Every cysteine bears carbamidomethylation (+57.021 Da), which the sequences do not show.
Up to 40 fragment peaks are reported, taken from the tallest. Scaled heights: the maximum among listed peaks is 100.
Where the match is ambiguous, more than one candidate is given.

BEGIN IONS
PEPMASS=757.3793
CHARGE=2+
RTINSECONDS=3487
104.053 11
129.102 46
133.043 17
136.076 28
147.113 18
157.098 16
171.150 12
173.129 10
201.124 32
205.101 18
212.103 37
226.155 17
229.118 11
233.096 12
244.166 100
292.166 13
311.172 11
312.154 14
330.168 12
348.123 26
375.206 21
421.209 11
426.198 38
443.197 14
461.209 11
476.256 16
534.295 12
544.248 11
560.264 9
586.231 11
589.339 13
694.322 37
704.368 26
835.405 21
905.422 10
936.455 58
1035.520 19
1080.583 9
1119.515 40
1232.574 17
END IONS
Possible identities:
1. TANM(+15.99)GAALVFEAFR (60%)
2. KWYPESFANMIK (10%)
Another sequence also explains some of the peaks.
Measured neutral mass: 1512.744 Da
Identified fragments, taking the likeliest candidate:
immonium M 104.05
y10 1080.58
Likely interfering peptide: YKELCPNVDLVTMDITMPK [z=3] - y1 147.11, y2 244.17, b2 292.17, y3 375.21, b3 421.21, y4 476.26, b4 534.30, y5 589.34, b5 694.32, y6 704.37, y7 835.41, b7 905.42, y8 936.46, y9 1035.52, b9 1119.52

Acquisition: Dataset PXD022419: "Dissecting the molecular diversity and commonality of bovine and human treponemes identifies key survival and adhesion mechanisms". Proteins were digested with trypsin. Spectra from Q Exactive.